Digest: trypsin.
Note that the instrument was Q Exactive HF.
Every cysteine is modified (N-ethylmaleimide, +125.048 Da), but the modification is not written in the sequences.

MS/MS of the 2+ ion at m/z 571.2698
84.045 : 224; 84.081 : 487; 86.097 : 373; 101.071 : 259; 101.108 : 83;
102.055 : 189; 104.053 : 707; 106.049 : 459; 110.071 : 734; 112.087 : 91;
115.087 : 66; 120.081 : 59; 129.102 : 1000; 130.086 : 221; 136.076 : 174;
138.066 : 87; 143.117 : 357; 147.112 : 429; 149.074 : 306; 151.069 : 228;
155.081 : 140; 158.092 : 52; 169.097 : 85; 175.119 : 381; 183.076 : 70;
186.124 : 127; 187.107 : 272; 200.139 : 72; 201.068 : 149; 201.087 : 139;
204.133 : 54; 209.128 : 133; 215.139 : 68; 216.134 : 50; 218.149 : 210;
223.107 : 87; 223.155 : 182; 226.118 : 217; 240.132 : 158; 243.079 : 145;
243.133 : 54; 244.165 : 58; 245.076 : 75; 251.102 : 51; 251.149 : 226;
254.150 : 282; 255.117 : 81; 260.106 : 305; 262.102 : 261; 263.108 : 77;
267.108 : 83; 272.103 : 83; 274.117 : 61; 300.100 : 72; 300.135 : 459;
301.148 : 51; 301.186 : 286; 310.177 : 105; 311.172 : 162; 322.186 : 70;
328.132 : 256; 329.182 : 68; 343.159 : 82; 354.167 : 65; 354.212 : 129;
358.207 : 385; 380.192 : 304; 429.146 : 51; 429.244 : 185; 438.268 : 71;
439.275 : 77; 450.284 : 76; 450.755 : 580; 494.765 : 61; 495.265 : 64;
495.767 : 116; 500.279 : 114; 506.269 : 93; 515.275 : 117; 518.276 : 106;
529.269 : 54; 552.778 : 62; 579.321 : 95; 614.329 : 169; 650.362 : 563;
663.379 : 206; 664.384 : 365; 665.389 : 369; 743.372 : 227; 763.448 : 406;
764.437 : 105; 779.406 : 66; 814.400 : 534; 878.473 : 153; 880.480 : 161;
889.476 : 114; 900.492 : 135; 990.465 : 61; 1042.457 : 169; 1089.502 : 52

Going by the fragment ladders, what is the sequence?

Precursor at m/z 571.2698 and 2+, hence neutral mass 1140.525 Da.

y series, reading in from the C-terminus, initial value water plus a proton (19.018):
y1 147.112: +128.094 = K
y2 204.133: +57.021 = G
y3 301.186: +97.053 = P
y4 358.207: +57.021 = G
y5 429.244: +71.037 = A
y6 500.279: +71.035 = A
y7 614.329: +114.050 = N
y8 743.372: +129.043 = E
y9 814.400: +71.028 = A
y10 1042.457: +228.057 = C(+125.05)
Gap from the last y ion to MH+: 99.08 = V

The peptide assignment is VCAENAAGPGK, for which the calculated mass is 1140.523 Da.

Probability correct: 99%
Fragment annotation:
129.102 y1-H2O
814.400 y9
84.081 imm K-NH3
300.135 a2
147.112 y1
358.207 y4
301.186 y3
187.107 y2-NH3
328.132 b2
743.372 y8
84.045 imm E-H2O
130.086 y1-NH3
102.055 imm E
429.244 y5
1042.457 y10
614.329 y7
186.124 y2-H2O
500.279 y6
101.108 imm K
204.133 y2
Probably mixed in: LEHLAEKFR, 2+, precursor 571.82. Ions: y1 175.119, b2 243.133, y2 322.186, b3 380.192, y3 450.284, y4 579.321, y5 650.362, y6 763.448